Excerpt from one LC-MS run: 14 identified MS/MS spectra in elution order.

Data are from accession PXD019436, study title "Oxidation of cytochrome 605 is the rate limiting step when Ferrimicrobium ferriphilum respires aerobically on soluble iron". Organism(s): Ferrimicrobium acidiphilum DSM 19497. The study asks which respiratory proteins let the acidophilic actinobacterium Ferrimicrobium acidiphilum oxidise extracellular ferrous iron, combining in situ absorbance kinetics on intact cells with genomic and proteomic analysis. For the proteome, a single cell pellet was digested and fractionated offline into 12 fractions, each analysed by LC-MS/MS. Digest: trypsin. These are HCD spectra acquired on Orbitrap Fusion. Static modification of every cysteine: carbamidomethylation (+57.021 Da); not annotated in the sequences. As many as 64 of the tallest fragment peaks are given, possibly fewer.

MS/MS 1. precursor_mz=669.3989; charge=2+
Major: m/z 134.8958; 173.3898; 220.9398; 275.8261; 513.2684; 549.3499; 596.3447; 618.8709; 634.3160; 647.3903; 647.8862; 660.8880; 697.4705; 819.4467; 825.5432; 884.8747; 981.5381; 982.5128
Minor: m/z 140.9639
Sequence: TPSNIQAIRPLK (prob. 90%)
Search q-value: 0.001
Annotated peaks:
  660.8880 parent-NH3²⁺
  825.5432 y7
  618.8709 y11²⁺
  513.2684 b5
  981.5381 b9
  697.4705 y6
  596.3447 b11²⁺

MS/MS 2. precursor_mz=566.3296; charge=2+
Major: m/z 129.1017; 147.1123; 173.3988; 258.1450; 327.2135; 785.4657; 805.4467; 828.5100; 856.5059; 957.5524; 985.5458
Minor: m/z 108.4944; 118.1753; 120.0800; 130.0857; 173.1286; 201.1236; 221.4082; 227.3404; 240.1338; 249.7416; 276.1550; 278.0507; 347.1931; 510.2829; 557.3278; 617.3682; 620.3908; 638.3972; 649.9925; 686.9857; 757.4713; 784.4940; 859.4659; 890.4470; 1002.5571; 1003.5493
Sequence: LGRPLTFAEK (prob. 99%)
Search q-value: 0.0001
Annotated peaks:
  985.5458 b9
  856.5059 b8
  147.1123 y1
  805.4467 y7
  785.4657 b7
  129.1017 y1-H2O
  258.1450 y2-H2O
  828.5100 a8
  957.5524 a9
  327.2135 b3
  557.3278 parent-H2O²⁺
  638.3972 b6
  276.1550 y2
  130.0857 y1-NH3
  757.4713 a7
  347.1931 y3
  120.0800 imm F
  620.3908 b6-H2O

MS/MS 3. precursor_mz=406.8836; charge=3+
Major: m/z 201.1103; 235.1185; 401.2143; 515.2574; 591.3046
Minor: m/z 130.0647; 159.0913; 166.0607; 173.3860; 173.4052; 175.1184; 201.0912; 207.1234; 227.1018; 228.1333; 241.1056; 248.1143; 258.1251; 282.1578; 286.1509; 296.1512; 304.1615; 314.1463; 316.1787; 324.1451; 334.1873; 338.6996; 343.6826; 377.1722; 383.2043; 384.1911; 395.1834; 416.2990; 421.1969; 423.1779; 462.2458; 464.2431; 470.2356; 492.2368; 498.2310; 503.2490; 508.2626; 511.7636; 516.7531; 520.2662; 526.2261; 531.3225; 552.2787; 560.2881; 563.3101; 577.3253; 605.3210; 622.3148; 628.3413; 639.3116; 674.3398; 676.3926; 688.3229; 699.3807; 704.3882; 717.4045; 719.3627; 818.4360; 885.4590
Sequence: VPHWALNPER (prob. 99%)
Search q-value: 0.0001
Annotated peaks:
  401.2143 y3
  201.1103 y3²⁺
  515.2574 y4
  235.1185 internal PH
  591.3046 b5
  175.1184 y1
  885.4590 y7
  605.3210 internal PHWAL
  492.2368 internal PHWA
  704.3882 b6
  304.1615 y2
  699.3807 y6
  324.1451 internal HW
  511.7636 y8²⁺
  334.1873 b3
  395.1834 internal HWA
  286.1509 y2-H2O
  560.2881 y9²⁺
  384.1911 y3-NH3
  628.3413 y5
  159.0913 imm W
  719.3627 internal PHWALN
  498.2310 y4-NH3
  520.2662 b4
  563.3101 a5
  383.2043 y3-H2O
  296.1512 internal HW-CO
  421.1969 internal PHW
  676.3926 a6
  316.1787 b3-H2O
  207.1234 internal PH-CO
  818.4360 b7
  503.2490 y8-NH3²⁺
  227.1018 internal PE
  258.1251 internal WA
  228.1333 internal LN

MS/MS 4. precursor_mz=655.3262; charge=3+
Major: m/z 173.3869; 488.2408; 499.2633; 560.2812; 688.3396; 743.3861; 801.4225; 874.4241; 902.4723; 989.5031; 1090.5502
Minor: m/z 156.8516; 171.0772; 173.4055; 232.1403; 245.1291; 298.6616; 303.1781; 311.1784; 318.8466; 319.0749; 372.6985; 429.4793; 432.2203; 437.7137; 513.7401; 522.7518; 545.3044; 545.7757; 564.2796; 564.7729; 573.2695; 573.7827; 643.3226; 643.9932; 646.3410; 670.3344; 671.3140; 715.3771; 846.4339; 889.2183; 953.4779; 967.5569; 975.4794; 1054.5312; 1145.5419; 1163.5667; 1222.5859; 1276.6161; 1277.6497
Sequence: RSPSAPFMTSTLQQEAGR (prob. 99%)
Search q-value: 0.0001
Annotated peaks:
  743.3861 b7
  688.3396 y6
  874.4241 b8
  989.5031 y9
  801.4225 y7
  902.4723 y8
  499.2633 b5
  560.2812 y5
  1090.5502 y10
  488.2408 b9²⁺
  975.4794 b9
  298.6616 b6²⁺
  1145.5419 b11-H2O
  432.2203 y4
  671.3140 y6-NH3
  846.4339 a8
  303.1781 y3
  232.1403 y2
  522.7518 b10-H2O²⁺
  437.7137 b8²⁺
  573.2695 b11-H2O²⁺
  670.3344 y6-H2O
  545.7757 y10²⁺
  245.1291 internal PF

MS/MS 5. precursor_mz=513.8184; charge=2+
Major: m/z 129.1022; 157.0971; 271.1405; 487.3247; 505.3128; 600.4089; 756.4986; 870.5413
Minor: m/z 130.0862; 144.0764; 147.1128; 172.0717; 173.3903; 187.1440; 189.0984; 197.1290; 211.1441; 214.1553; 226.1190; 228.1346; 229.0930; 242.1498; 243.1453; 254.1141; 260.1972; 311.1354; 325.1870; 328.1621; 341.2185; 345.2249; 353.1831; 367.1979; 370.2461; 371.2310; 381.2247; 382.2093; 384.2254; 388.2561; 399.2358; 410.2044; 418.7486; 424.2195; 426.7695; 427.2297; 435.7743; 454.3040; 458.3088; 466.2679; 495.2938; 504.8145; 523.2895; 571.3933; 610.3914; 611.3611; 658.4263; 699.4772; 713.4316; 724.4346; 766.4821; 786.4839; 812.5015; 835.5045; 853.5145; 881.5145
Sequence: GVNGVLVQLK (prob. 99%)
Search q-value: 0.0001
Annotated peaks:
  600.4089 y5
  870.5413 y8
  129.1022 a2
  756.4986 y7
  487.3247 y4
  271.1405 b3
  157.0971 b2
  699.4772 y6
  853.5145 y8-NH3
  388.2561 y3
  504.8145 parent-H2O²⁺
  172.0717 internal NG
  328.1621 b4
  399.2358 a5
  260.1972 y2
  341.2185 internal LVQ
  147.1128 y1
  370.2461 y3-H2O
  311.1354 b4-NH3
  371.2310 y3-NH3
  410.2044 b5-NH3
  214.1553 internal QL-CO
  384.2254 internal NGVL
  435.7743 y8²⁺
  243.1453 a3
  523.2895 b6-NH3
  427.2297 b5
  254.1141 b3-NH3
  454.3040 internal LVQL
  242.1498 internal QL
  144.0764 internal NG-CO
  228.1346 internal VQ
  130.0862 y1-NH3

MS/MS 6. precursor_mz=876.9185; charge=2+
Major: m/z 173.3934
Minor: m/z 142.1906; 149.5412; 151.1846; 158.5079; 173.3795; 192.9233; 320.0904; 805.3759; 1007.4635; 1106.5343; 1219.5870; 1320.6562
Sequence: GM[+15.9949]DITIVTTAESDAQGK (prob. 90%)
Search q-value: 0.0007
Annotated peaks:
  1007.4635 y10
  1106.5343 y11
  1320.6562 y13
  805.3759 y8
  320.0904 b3

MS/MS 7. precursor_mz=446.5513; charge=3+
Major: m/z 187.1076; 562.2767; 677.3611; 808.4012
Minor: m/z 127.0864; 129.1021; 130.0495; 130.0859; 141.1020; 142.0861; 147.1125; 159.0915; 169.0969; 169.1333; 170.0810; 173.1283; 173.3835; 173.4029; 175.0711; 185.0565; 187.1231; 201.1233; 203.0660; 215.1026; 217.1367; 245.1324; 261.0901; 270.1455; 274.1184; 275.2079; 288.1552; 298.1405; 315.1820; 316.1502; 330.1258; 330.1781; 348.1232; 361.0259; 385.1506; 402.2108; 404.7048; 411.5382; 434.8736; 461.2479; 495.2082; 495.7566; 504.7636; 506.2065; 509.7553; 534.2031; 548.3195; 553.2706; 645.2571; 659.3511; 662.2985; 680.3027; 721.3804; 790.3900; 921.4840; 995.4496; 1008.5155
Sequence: DVDSLMESWKK (prob. 99%)
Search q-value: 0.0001
Annotated peaks:
  187.1076 a2
  808.4012 y6
  562.2767 y9²⁺
  677.3611 y5
  548.3195 y4
  298.1405 internal DSL-H2O
  215.1026 b2
  504.7636 y8²⁺
  921.4840 y7
  203.0660 internal DS
  461.2479 y7²⁺
  316.1502 internal DSL
  175.0711 internal DS-CO
  129.1021 y1-H2O
  173.1283 internal SL-CO
  553.2706 y9-H2O²⁺
  404.7048 y6²⁺
  275.2079 y2
  659.3511 y5-H2O
  147.1125 y1
  201.1233 internal SL
  217.1367 internal LM-CO
  315.1820 internal WK
  348.1232 internal MES
  261.0901 internal ME
  159.0915 imm W
  130.0859 y1-NH3
  790.3900 y6-H2O
  330.1258 b3
  1008.5155 y8
  330.1781 y5-H2O²⁺
  274.1184 internal SW
  245.1324 internal LM
  185.0565 internal DS-H2O
  495.7566 y8-H2O²⁺
  402.2108 internal SWK
  534.2031 internal MESW

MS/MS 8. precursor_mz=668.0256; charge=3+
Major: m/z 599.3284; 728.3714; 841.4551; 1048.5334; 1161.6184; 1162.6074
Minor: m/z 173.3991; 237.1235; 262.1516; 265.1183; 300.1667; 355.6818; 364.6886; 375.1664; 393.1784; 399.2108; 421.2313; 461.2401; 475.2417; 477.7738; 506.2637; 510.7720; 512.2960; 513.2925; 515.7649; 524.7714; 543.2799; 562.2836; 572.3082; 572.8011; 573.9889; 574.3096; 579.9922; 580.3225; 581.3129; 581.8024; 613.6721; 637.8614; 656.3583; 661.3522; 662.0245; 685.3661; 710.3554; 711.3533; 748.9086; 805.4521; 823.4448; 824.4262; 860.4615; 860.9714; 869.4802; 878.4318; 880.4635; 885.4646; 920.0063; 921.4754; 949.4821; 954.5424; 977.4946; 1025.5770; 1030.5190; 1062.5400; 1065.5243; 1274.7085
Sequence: YTQLKEDVALLESLHSR (prob. 99%)
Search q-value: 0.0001
Annotated peaks:
  728.3714 y6
  1048.5334 b9
  841.4551 y7
  1161.6184 b10
  599.3284 y5
  662.0245 parent-H2O³⁺
  399.2108 y3
  954.5424 y8
  421.2313 y7²⁺
  524.7714 b9²⁺
  869.4802 y15²⁺
  581.3129 b10²⁺
  748.9086 y13²⁺
  805.4521 y14²⁺
  1025.5770 y9
  512.2960 y4
  613.6721 y16³⁺
  477.7738 y8²⁺
  977.4946 b8
  860.9714 y15-NH3²⁺
  878.4318 b7
  262.1516 y2
  237.1235 a2
  300.1667 y5²⁺
  920.0063 y16²⁺
  513.2925 y9²⁺
  393.1784 b3
  265.1183 b2
  580.3225 y15³⁺ iso1
  364.6886 y6²⁺
  1274.7085 b11
  1030.5190 b9-H2O
  637.8614 b11²⁺
  710.3554 y6-H2O
  506.2637 b4
  824.4262 y7-NH3
  579.9922 y15³⁺
  572.3082 b10-H2O²⁺
  375.1664 b3-H2O
  823.4448 y7-H2O
  355.6818 y6-H2O²⁺
  515.7649 b9-H2O²⁺
  572.8011 b10-NH3²⁺

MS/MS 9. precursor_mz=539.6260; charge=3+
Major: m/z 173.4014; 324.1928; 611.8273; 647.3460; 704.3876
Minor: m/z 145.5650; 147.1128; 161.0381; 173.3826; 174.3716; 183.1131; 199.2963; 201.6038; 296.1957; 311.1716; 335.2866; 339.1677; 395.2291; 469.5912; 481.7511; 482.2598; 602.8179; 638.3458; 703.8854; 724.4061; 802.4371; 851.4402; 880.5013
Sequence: [-17.0265]-QVIAFLRDEDATKK (prob. 90%)
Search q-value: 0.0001
Annotated peaks:
  647.3460 y11²⁺
  611.8273 y10²⁺
  324.1928 b3
  395.2291 b4
  703.8854 y12²⁺
  296.1957 a3
  469.5912 y12³⁺
  183.1131 a2
  147.1128 y1
  602.8179 y10-H2O²⁺
  481.7511 y8²⁺

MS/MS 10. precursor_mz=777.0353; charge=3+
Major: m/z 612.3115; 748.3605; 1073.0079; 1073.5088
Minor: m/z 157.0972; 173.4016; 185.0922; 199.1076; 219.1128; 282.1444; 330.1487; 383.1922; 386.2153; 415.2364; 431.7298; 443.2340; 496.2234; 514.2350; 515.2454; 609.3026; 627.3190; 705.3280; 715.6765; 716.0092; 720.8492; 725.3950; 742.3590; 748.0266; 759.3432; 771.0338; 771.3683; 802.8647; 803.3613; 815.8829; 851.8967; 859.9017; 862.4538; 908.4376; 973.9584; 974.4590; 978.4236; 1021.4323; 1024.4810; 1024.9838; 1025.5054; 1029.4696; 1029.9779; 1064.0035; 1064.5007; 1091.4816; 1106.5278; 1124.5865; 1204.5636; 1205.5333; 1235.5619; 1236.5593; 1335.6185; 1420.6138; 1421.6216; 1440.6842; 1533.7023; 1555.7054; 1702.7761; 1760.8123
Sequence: SPPTMIFDSNDVYHLPEPNR (prob. 99%)
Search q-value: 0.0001
Annotated peaks:
  1073.5088 y18²⁺ iso1
  1073.0079 y18²⁺
  612.3115 y5
  748.3605 y19³⁺ iso1
  157.0972 a2
  851.8967 y14²⁺
  748.0266 y19³⁺
  908.4376 y15²⁺
  974.4590 y16²⁺ iso1
  1024.9838 y17²⁺ iso1
  185.0922 b2
  1025.5054 y8
  716.0092 y18³⁺ iso1
  725.3950 y6
  973.9584 y16²⁺
  1024.4810 y17²⁺
  862.4538 y7
  1064.5007 y18-NH3²⁺
  771.3683 parent-NH3³⁺
  386.2153 y3
  715.6765 y18³⁺
  627.3190 b6
  514.2350 b5
  720.8492 y12²⁺
  496.2234 b5-H2O
  1702.7761 y14
  803.3613 b14²⁺ iso1
  1555.7054 y13
  1440.6842 y12
  383.1922 b4
  330.1487 internal PTM
  1064.0035 y18-H2O²⁺
  1124.5865 y9
  431.7298 y7²⁺
  771.0338 parent-H2O³⁺
  802.8647 b14²⁺
  443.2340 internal PTMI
  609.3026 b6-H2O
  199.1076 internal PT
  282.1444 b3
  705.3280 internal PTMIFD

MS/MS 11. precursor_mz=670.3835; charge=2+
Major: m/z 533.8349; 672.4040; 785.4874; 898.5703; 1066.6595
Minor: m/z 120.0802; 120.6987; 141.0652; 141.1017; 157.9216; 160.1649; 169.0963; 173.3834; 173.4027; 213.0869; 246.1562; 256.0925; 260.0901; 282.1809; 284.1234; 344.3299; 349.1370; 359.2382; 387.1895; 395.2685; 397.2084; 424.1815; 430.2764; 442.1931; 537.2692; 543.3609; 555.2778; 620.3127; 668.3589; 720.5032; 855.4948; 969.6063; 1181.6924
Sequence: GTDPAILELAIAR (prob. 99%)
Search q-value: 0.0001
Annotated peaks:
  785.4874 y7
  898.5703 y8
  672.4040 y6
  1066.6595 y10
  533.8349 y10²⁺
  969.6063 y9
  543.3609 y5
  169.0963 internal PA
  284.1234 internal DPA
  282.1809 internal PAI
  555.2778 b6
  256.0925 b3-H2O
  430.2764 y4
  141.0652 b2-H2O
  442.1931 b5
  1181.6924 y11
  397.2084 internal DPAI
  537.2692 b6-H2O
  246.1562 y2
  668.3589 b7
  141.1017 internal PA-CO
  213.0869 internal DP
  359.2382 y3
  424.1815 b5-H2O

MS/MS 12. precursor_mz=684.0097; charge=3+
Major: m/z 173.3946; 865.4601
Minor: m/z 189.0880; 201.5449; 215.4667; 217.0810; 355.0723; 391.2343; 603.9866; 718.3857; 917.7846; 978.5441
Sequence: SELGIDEAEQLFQAQPFK (prob. 90%)
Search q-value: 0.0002
Annotated peaks:
  865.4601 y7
  391.2343 y3
  978.5441 y8
  217.0810 b2
  718.3857 y6
  189.0880 a2

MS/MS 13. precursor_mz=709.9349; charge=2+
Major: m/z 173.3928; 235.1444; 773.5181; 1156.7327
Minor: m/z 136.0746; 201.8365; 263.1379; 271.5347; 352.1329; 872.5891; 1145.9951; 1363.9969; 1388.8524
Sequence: YVGNLVSLLVTLK (prob. 90%)
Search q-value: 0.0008
Annotated peaks:
  1156.7327 y11
  773.5181 y7
  235.1444 a2
  872.5891 y8
  263.1379 b2
  136.0746 imm Y

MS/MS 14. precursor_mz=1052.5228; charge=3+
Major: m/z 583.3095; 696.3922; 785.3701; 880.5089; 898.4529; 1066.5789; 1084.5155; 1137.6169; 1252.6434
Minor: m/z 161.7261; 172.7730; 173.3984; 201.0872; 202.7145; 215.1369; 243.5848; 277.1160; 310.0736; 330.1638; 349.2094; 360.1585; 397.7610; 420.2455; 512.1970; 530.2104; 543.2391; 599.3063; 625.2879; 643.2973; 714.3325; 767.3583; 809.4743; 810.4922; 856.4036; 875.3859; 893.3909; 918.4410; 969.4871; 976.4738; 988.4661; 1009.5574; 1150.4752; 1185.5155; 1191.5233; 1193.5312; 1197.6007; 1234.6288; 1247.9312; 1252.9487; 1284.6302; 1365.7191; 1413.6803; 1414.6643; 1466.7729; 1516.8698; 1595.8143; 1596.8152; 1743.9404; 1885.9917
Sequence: ELDGDIAALADISEFETIDAGEAILYATTK (prob. 99%)
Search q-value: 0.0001
Annotated peaks:
  1252.6434 y12
  1066.5789 y10
  785.3701 b8
  583.3095 y5
  880.5089 y8
  1137.6169 y11
  898.4529 b9
  696.3922 y6
  1084.5155 b11
  1197.6007 b12
  1009.5574 y9
  420.2455 y4
  1365.7191 y13
  809.4743 y7
  1466.7729 y14
  969.4871 b10
  714.3325 b7
  643.2973 b6
  349.2094 y3
  512.1970 b5-H2O
  1234.6288 y12-H2O
  1413.6803 b14
  1596.8152 y15 iso1
  625.2879 b6-H2O
  767.3583 b8-H2O
  1595.8143 y15
  1284.6302 b13
  530.2104 b5
  277.1160 internal EF
  215.1369 a2
  330.1638 a3
  201.0872 internal EA